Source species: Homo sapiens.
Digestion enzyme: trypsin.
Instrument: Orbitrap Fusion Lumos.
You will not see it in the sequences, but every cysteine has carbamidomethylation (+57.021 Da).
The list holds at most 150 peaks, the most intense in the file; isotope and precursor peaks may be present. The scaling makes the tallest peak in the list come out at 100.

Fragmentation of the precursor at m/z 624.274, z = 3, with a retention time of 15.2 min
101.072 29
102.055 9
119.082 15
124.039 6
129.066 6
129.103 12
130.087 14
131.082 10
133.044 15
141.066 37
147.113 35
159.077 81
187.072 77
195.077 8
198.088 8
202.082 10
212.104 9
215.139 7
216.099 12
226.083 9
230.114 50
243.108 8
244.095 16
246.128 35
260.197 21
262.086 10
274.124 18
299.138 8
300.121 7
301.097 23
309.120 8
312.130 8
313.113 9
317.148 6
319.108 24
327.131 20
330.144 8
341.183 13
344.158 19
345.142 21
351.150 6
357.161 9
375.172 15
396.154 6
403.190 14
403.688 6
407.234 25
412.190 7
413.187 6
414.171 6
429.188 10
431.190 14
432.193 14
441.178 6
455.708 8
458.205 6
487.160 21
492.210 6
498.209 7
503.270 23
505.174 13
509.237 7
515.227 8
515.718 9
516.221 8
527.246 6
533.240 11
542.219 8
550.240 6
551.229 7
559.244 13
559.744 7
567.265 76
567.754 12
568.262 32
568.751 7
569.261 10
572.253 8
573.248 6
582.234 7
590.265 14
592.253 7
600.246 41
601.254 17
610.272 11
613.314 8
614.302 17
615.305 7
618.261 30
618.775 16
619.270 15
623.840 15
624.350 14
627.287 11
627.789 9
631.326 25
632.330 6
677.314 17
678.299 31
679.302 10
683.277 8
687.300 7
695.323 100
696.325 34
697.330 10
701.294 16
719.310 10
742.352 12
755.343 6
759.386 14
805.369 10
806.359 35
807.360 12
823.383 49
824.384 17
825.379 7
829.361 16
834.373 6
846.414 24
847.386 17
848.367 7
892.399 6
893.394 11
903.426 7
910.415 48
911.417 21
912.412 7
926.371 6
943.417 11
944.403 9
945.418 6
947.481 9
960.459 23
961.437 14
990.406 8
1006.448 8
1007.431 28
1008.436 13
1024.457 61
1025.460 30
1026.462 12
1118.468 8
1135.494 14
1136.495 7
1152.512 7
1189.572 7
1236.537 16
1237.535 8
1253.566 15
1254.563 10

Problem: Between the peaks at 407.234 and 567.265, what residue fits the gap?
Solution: The gap is 160.031, which matches cysteine (C) with carbamidomethylation, residue mass 160.031.

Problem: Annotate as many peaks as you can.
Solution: 147.113 -> y1+, 260.197 -> y2+, 407.234 -> y3+, 567.265 -> y4+, 695.323 -> y5+, 823.383 -> y6+, 910.415 -> y7+, 455.708 -> y7++, 1024.457 -> y8+, 1152.512 -> y9+, 1253.566 -> y10+, 627.287 -> y10++, 187.072 -> b2+, 244.095 -> b3+, 345.142 -> b4+, 505.174 -> b5+, 618.261 -> b6+, 719.310 -> b7+, 129.103 -> y1-H2O+, 130.087 -> y1-NH3+, 503.270 -> y4-CH4SO+, 550.240 -> y4-NH3+, 631.326 -> y5-CH4SO+, 678.299 -> y5-NH3+, 759.386 -> y6-CH4SO+, 806.359 -> y6-NH3+, 846.414 -> y7-CH4SO+, 892.399 -> y7-H2O+, 893.394 -> y7-NH3+, 960.459 -> y8-CH4SO+, 1006.448 -> y8-H2O+, 1007.431 -> y8-NH3+, 1135.494 -> y9-NH3+, 567.754 -> y9-H2O++, 1189.572 -> y10-CH4SO+, 1236.537 -> y10-NH3+, 618.775 -> y10-NH3++, 805.369 -> y13-H2O++, 834.373 -> y14-NH3++, 226.083 -> b3-H2O+, 327.131 -> b4-H2O+, 487.160 -> b5-H2O+, 600.246 -> b6-H2O+, 701.294 -> b7-H2O+, 829.361 -> b8-H2O+, 159.077 -> a2+, 216.099 -> a3+, 317.148 -> a4+, 590.265 -> a6+, 202.082 -> internal NS, 212.104 -> internal TQ-H2O, 215.139 -> internal IT, 230.114 -> internal TQ, 243.108 -> internal QN, 246.128 -> internal CI-CO, 262.086 -> internal TC, 274.124 -> internal CI, 301.097 -> internal GTC-H2O, 312.130 -> internal QNS-H2O, 319.108 -> internal GTC, 330.144 -> internal QNS, 344.158 -> internal TQN, 357.161 -> internal TCI-H2O, 375.172 -> internal TCI, 431.190 -> internal TQNS, 432.193 -> internal GTCI, 101.072 -> immonium Q, 102.055 -> immonium E, 133.044 -> immonium C(cam), 601.254 -> b6-H2O+ 13C, 619.270 -> b6+ 13C, 627.789 -> y10++ 13C, 632.330 -> y5-CH4SO+ 13C, 679.302 -> y5-NH3+ 13C, 696.325 -> y5+ 13C, 697.330 -> y5+ 13C2, 807.360 -> y6-NH3+ 13C, 824.384 -> y6+ 13C, 911.417 -> y7+ 13C, 1008.436 -> y8-NH3+ 13C, 1025.460 -> y8+ 13C, 1026.462 -> y8+ 13C2, 1136.495 -> y9-NH3+ 13C, 1237.535 -> y10-NH3+ 13C, 1254.563 -> y10+ 13C

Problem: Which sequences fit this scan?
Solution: GEGTCITQNSQQCM[Oxidation]LK (prob. 0.99)

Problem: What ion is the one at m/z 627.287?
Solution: You are looking at y10++ at m/z 627.287, which corresponds to the last 10 residues (TQNSQQCMLK), charge 2+.

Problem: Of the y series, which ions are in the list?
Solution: y1, y2, y3, y4, y5, y6, y7, y8, y9 and y10.

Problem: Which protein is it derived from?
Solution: Acrosomal protein SP-10 (ACRV1, P26436), residues 205 to 220.